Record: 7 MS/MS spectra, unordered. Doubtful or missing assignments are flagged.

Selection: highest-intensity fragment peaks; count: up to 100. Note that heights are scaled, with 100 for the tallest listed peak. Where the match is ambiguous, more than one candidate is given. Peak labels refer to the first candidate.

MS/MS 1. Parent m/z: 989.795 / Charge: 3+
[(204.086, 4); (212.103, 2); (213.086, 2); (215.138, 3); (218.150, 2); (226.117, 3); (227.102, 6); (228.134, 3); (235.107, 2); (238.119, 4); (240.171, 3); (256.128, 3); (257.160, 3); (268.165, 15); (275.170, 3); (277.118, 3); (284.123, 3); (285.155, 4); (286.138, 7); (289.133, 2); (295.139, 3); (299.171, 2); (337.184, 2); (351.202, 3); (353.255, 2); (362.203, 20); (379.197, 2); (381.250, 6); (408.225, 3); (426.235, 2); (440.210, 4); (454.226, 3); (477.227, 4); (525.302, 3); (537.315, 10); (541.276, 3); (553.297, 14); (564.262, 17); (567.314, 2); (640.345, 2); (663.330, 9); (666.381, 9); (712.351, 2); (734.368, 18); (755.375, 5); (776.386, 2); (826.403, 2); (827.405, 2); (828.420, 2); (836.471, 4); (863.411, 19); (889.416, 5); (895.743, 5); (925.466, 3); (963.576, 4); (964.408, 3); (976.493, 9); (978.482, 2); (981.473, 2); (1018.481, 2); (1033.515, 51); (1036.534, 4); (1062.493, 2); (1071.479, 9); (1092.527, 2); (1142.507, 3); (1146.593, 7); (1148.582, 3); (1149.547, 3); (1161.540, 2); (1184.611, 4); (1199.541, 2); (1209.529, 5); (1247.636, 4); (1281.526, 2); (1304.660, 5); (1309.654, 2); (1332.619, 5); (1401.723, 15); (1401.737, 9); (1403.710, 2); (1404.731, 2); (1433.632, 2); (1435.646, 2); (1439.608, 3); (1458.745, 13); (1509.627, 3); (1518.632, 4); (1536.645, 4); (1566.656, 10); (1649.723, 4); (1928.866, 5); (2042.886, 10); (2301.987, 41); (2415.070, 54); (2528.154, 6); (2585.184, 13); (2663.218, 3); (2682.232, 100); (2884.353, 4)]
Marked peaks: {"218.150": "y2", "275.170": "y3", "362.203": "y4", "477.227": "y5", "564.262": "y6", "663.330": "y7", "734.368": "y8", "863.411": "y9", "976.493": "y10", "1033.515": "y11", "1146.593": "y12", "1247.636": "y13", "1304.660": "y14", "1401.723": "y15", "1458.745": "y16", "2042.886": "y21", "1071.479": "y22²⁺", "2301.987": "y23", "2415.070": "y24", "2528.154": "y25", "2585.184": "y26", "2682.232": "y27", "286.138": "b3", "440.210": "b5", "553.297": "b6", "666.381": "b7", "826.403": "b8", "1062.493": "b10", "1509.627": "b14", "1566.656": "b15", "257.160": "y3-H2O", "1142.507": "y23-H2O²⁺", "1199.541": "y24-NH3²⁺", "1332.619": "y27-H2O²⁺", "525.302": "a6", "212.103": "internal-GPG", "215.138": "internal-TL", "226.117": "internal-AGP", "227.102": "internal-EP", "238.119": "internal-PGT-H2O", "256.128": "internal-PGT", "268.165": "internal-PGI", "284.123": "internal-GEP", "381.250": "internal-PGIL", "426.235": "internal-PGTLG", "541.276": "internal-PGILC(cam)", "640.345": "internal-PGILC(cam)V"}
Top candidate: VGEPGILC(cam)VDC(cam)SEAGPGTLGLEAVSDSGAK with a sodium ion in place of a proton (+21.982 Da) (unlocalised)
Certainty: 0.90
Other candidates: none in contention

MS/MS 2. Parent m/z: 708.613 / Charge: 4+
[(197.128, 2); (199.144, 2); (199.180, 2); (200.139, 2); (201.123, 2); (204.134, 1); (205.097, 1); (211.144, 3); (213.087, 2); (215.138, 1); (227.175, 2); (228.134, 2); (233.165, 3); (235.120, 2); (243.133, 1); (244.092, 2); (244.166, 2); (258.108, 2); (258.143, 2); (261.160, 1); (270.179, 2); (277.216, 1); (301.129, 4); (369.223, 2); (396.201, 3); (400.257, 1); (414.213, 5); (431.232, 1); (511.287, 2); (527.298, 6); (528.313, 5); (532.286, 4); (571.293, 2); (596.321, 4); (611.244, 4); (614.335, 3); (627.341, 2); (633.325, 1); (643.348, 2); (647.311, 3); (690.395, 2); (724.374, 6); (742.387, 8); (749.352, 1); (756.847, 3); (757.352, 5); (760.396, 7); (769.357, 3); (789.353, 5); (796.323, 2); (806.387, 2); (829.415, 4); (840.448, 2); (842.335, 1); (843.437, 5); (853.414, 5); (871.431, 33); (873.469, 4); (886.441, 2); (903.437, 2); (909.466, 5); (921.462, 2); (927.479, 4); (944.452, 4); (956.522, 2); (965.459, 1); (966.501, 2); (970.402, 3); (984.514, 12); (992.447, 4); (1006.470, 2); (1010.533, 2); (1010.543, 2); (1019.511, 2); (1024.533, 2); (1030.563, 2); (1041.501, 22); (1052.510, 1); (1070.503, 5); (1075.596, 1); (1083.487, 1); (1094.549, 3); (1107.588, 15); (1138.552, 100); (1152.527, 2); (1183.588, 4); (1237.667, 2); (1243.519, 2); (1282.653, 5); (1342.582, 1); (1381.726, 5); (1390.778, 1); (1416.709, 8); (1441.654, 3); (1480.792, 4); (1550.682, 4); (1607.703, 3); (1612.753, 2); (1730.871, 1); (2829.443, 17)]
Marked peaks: {"431.232": "y5", "532.286": "y6", "647.311": "y7", "760.396": "y8", "873.469": "y9", "1010.533": "y10", "1107.588": "y11", "1390.778": "y14", "842.335": "b6", "970.402": "b7", "1083.487": "b8", "1243.519": "b9", "1342.582": "b10", "1441.654": "b11", "756.847": "b12²⁺", "806.387": "b13²⁺", "886.441": "b24³⁺", "414.213": "y5-NH3", "742.387": "y8-H2O", "757.352": "b12²⁺+i"}
Top candidate: KTC(cam)EEH(cam)QLC(cam)VVAVLPHILDTGAAGR
Certainty: 0.25
Other candidates: (cam)-KTC(cam)EEHQLC(cam)VVAVLPHILDTGAAGR (0.20); K(cam)TC(cam)EEHQLC(cam)VVAVLPHILDTGAAGR (0.10); KTC(cam)EE(cam)HQLC(cam)VVAVLPHILDTGAAGR (0.10)

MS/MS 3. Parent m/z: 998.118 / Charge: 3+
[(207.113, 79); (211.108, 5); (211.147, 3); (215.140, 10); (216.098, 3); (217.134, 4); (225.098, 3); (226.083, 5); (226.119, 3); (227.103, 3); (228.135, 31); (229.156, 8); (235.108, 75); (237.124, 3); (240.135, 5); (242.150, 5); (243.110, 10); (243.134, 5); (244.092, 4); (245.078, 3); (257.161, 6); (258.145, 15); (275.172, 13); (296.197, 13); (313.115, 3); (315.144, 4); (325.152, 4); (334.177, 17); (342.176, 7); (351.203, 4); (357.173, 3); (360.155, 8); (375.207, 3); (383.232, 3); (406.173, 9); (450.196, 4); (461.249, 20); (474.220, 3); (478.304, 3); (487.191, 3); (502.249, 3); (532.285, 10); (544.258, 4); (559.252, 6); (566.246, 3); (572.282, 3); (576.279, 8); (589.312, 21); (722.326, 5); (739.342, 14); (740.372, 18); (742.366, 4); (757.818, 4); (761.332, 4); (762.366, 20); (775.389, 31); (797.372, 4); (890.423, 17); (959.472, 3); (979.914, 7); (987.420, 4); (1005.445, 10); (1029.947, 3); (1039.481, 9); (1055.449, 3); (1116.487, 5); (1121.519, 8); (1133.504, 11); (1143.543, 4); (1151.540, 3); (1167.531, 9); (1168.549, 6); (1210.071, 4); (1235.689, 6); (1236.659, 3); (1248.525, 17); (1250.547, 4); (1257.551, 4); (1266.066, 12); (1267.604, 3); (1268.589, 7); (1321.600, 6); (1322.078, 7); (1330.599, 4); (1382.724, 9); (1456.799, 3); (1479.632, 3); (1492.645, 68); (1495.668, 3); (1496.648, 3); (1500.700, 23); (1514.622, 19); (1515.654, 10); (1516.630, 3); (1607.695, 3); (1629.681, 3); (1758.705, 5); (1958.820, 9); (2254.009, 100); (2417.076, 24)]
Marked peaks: {"275.172": "y2", "461.249": "y3", "532.285": "y4", "589.312": "y5", "775.389": "y6", "890.423": "y7", "1005.445": "y8", "1133.504": "y9", "1248.525": "y10", "1492.645": "y12", "1758.705": "y14", "1958.820": "y16", "979.914": "y16²⁺", "2254.009": "y19", "2417.076": "y20", "1266.066": "y21²⁺", "235.108": "b2", "334.177": "b3", "576.279": "b5", "739.342": "b6", "1500.700": "b13", "257.161": "y2-H2O", "258.145": "y2-NH3", "572.282": "y5-NH3", "1116.487": "y9-NH3", "1257.551": "y21-NH3²⁺", "559.252": "b5-NH3", "207.113": "a2", "215.140": "internal-IE-CO", "216.098": "internal-DQ-CO", "228.135": "internal-VQ", "243.110": "internal-QN", "243.134": "internal-IE", "244.092": "internal-DQ", "296.197": "internal-PVV", "315.144": "internal-WQ", "342.176": "internal-VQN", "360.155": "internal-PFD", "383.232": "internal-PVVS", "406.173": "internal-QNY"}
Top candidate: SFVQNYPVVSIEDPFDQDDWGAWQK plus a sodium ion in place of a proton (+21.982 Da), site not determined
Certainty: 0.90
Other candidates: none in contention

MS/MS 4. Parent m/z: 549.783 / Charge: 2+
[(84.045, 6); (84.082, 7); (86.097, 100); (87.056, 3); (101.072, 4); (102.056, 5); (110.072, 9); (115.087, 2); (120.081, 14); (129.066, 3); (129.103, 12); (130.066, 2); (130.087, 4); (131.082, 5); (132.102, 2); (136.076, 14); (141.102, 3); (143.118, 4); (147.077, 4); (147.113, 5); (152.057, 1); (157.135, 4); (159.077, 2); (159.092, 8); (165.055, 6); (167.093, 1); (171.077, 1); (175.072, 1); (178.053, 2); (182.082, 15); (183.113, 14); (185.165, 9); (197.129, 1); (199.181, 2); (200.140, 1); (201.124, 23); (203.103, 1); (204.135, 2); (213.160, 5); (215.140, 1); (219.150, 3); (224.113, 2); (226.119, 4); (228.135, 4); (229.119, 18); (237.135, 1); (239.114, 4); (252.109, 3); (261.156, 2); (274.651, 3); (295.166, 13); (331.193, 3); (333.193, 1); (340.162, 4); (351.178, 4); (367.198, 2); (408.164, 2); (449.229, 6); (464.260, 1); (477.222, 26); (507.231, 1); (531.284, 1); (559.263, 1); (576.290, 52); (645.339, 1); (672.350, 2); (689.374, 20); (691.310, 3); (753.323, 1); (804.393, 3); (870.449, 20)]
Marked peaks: {"182.082": "y1", "295.166": "y2", "645.339": "y5", "870.449": "y7", "229.119": "b2", "201.124": "a2", "185.165": "internal-VL-CO", "213.160": "internal-VL", "224.113": "internal-NH-CO", "226.119": "internal-PQ", "237.135": "internal-HV", "252.109": "internal-NH", "340.162": "internal-PQN", "351.178": "internal-NHV", "464.260": "internal-NHVL", "477.222": "internal-PQNH", "576.290": "internal-PQNHV", "689.374": "internal-PQNHVL", "84.045": "imm Q-NH3", "86.097": "imm L/I", "87.056": "imm N", "101.072": "imm Q", "110.072": "imm H", "136.076": "imm Y"}
Top candidate: LDPQNHVLY
Certainty: 0.98
Other candidates: none in contention

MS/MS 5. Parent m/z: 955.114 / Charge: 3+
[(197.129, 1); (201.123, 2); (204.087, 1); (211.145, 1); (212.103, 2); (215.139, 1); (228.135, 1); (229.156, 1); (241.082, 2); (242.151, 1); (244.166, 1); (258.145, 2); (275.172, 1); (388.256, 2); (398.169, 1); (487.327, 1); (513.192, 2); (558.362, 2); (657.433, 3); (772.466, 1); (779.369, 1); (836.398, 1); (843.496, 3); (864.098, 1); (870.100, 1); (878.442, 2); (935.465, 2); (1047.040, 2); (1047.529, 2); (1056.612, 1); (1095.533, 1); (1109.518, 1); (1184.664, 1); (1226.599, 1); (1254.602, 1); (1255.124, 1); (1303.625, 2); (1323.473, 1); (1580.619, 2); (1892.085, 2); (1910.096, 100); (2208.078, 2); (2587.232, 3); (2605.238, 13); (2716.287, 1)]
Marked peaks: {"275.172": "y2", "388.256": "y3", "487.327": "y4", "244.166": "y4²⁺", "558.362": "y5", "657.433": "y6", "772.466": "y7", "843.496": "y8", "1056.612": "y10", "1184.664": "y11", "1323.473": "b14", "1580.619": "b17", "258.145": "y2-NH3"}
Top candidate: SEPGGGEDGS(ph)AGLEVSAVQNVADVAVLQK
Certainty: 0.35
Other candidates: S(ph)EPGGGEDGSAGLEVSAVQNVADVAVLQK (0.35); SEPGGGEDGSAGLEVS(ph)AVQNVADVAVLQK (0.05)

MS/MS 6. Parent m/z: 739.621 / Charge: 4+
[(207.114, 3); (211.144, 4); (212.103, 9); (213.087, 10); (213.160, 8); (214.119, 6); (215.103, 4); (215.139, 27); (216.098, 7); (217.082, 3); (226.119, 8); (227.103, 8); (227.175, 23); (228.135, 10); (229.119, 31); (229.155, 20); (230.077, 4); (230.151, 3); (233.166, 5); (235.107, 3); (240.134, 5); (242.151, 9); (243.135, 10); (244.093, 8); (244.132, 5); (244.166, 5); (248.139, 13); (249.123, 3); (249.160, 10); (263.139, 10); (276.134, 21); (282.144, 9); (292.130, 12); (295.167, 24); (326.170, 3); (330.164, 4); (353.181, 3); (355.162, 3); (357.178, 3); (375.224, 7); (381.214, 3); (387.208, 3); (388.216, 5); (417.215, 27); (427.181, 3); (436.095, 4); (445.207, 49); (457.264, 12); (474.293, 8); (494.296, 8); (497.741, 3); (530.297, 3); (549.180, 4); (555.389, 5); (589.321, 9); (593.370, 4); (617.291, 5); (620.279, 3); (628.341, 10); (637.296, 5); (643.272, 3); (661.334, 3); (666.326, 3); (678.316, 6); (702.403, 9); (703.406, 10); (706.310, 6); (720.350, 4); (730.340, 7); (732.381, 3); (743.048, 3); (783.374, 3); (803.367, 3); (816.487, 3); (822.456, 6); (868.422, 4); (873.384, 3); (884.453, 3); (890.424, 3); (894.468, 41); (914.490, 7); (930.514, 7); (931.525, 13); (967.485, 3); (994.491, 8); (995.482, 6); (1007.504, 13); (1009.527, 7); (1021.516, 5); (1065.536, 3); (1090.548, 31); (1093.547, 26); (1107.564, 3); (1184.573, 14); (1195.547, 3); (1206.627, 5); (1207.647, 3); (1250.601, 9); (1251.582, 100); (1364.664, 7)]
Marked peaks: {"894.468": "y8", "1107.564": "y10", "732.381": "b6", "994.491": "b8", "497.741": "b8²⁺", "1093.547": "b9", "1206.627": "b10", "661.334": "b11²⁺", "868.422": "b15²⁺", "720.350": "b19³⁺", "226.119": "y4-NH3²⁺", "1090.548": "y10-NH3"}
Top candidate: KGHFYVFDVLDQDGNIVNPSEIQAHL
Certainty: 0.60
Other candidates: none in contention

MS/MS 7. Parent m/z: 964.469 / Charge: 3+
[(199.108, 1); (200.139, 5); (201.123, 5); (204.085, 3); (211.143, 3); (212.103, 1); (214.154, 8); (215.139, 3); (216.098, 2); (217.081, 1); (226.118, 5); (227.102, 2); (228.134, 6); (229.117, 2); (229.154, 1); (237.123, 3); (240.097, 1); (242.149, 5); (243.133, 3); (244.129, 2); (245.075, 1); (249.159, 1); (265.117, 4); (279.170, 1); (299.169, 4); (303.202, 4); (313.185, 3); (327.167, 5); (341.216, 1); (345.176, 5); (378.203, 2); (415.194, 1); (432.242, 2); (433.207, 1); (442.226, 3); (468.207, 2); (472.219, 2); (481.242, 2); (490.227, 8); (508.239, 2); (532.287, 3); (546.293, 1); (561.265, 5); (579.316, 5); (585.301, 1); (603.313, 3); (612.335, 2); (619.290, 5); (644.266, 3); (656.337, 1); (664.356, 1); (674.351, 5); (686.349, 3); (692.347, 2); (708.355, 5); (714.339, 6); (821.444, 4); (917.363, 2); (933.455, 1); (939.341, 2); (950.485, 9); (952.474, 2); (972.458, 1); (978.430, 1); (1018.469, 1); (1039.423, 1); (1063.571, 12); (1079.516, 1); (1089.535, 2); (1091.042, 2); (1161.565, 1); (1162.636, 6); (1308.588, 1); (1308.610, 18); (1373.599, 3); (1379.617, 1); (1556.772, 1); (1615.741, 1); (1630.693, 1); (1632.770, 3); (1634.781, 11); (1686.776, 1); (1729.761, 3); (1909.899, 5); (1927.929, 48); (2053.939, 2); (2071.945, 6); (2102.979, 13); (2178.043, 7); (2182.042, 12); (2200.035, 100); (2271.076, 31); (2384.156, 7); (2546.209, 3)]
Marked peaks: {"303.202": "y3", "432.242": "y4", "579.316": "y5", "708.355": "y6", "821.444": "y7", "950.485": "y8", "1063.571": "y9", "532.287": "y9²⁺", "1162.636": "y10", "1556.772": "y14", "2102.979": "y19", "2200.035": "y20", "2271.076": "y21", "2384.156": "y22", "244.129": "b3", "345.176": "b4", "508.239": "b5", "1630.693": "b16", "1729.761": "b17", "229.154": "y2-NH3", "933.455": "y8-NH3", "2182.042": "y20-H2O", "226.118": "b3-H2O", "327.167": "b4-H2O", "490.227": "b5-H2O", "603.313": "b6-H2O", "674.351": "b7-H2O", "2053.939": "b20-NH3", "201.123": "internal-VT", "215.139": "internal-LE-CO", "237.123": "internal-TY-CO", "243.133": "internal-LE", "265.117": "internal-TY", "378.203": "internal-TYI", "433.207": "internal-FEGV", "644.266": "internal-PPGNYD"}
Top candidate: GSVTYIAPPGNYDASDVVLELEFEGVK and a sodium ion in place of a proton (+21.982 Da), position not fixed by the fragments
Certainty: 0.90
Other candidates: none in contention

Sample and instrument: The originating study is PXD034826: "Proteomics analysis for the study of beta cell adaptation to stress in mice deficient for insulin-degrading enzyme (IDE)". Organism: Mus musculus. Islets (~100 per mouse) lysed in RIPA, ethanol-precipitated, reduced/alkylated (TCEP/CAA), trypsin digested; nanoLC on 50 cm C18 column, 180 min gradient, Q Exactive Plus, top-10 data-dependent HCD, triplicate injections. The sample was digested using trypsin. Fragment peaks have been charge-reduced to 1+ wherever their charge could be determined.